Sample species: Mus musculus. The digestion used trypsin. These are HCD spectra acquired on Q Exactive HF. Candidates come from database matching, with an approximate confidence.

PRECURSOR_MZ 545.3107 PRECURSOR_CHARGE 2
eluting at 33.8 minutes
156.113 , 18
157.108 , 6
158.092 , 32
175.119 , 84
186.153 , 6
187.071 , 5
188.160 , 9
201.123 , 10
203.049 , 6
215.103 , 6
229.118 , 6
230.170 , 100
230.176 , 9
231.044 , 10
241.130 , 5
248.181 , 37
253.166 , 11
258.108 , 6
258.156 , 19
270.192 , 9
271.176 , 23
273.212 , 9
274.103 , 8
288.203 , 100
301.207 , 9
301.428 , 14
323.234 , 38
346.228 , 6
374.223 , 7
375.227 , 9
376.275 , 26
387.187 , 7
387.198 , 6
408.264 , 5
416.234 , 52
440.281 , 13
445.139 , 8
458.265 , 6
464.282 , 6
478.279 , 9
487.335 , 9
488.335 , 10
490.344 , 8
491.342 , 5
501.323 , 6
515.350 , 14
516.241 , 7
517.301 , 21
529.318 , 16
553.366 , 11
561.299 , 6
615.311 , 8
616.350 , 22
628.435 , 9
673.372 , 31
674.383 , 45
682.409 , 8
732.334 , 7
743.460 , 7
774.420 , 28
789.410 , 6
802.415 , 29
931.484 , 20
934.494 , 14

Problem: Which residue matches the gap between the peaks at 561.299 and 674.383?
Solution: A gap of 113.084 fits leucine or isoleucine (L/I), residue mass 113.084.

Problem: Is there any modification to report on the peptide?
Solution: Yes, a TMT 6/10/11-plex tag on the N-terminus.

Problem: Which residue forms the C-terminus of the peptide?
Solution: Arginine, written R.

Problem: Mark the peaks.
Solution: 175.119 -> y_1 +R; 288.203 -> y_2 +L; 561.299 -> y_5 +SGE; 674.383 -> y_6 +L; 789.410 -> y_7 +D; 301.207 -> b_1 +[TMT6plex]-A; 416.234 -> b_2 +D; 529.318 -> b_3 +L; 616.350 -> b_4 +S; 673.372 -> b_5 +G; 802.415 -> b_6 +E; 157.108 -> y_1-H2O; 158.092 -> y_1-NH3; 270.192 -> y_2-H2O; 271.176 -> y_2-NH3; 273.212 -> a_1; 501.323 -> a_3; 774.420 -> a_6; 187.071 -> int. GE; 201.123 -> int. LS; 229.118 -> int. DL; 274.103 -> int. SGE; 387.187 -> int. LSGE; 230.170 -> tag ion

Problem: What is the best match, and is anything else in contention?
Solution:
- [TMT6plex]-ADLSGELR [99%]

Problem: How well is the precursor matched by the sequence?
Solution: The calculated m/z equals 545.3087; accordingly, the error equals +3.6 ppm.